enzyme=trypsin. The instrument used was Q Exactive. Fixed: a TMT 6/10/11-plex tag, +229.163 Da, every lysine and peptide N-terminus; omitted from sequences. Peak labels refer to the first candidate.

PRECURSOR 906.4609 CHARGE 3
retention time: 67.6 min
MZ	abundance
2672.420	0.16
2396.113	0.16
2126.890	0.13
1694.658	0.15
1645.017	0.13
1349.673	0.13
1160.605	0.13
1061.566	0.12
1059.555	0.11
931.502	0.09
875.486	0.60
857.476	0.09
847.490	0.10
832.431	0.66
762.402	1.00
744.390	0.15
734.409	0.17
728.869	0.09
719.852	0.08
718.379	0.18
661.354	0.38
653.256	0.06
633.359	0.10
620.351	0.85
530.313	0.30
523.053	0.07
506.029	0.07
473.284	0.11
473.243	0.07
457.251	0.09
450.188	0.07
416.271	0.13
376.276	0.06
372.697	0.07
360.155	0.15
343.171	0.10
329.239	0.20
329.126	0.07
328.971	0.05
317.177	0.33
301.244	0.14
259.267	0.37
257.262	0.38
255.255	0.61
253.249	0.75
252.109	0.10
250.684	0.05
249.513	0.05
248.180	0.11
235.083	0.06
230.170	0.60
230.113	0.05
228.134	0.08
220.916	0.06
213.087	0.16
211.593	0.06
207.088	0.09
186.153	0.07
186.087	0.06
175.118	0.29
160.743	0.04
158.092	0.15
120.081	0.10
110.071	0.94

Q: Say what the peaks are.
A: 175.118 (y1), 473.284 (y4), 620.351 (y5), 832.431 (y7), 931.502 (y8), 1059.555 (y9), 1160.605 (y10), 329.239 (b1), 416.271 (b2), 530.313 (b3), 661.354 (b4), 762.402 (b5), 875.486 (b6), 1061.566 (b7), 728.869 (b11++), 158.092 (y1-NH3), 343.171 (y3-NH3), 457.251 (y8-H2O++), 744.390 (b5-H2O), 857.476 (b6-H2O), 719.852 (b11-H2O++), 301.244 (a1), 633.359 (a4), 734.409 (a5), 847.490 (a6), 186.087 (NA internal), 213.087 (PD internal), 228.134 (QV internal), 230.113 (TQ internal), 252.109 (NH internal), 360.155 (PDF internal), 473.243 (PDFL internal), 110.071 (Imm-H), 120.081 (Imm-F), 230.170 (tag ion)

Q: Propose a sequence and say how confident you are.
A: {"VSNMTIWGNHSTTQVPDFLNAR": 0.99}

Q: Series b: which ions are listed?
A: b1, b2, b3, b4, b5, b6, b7 and b11.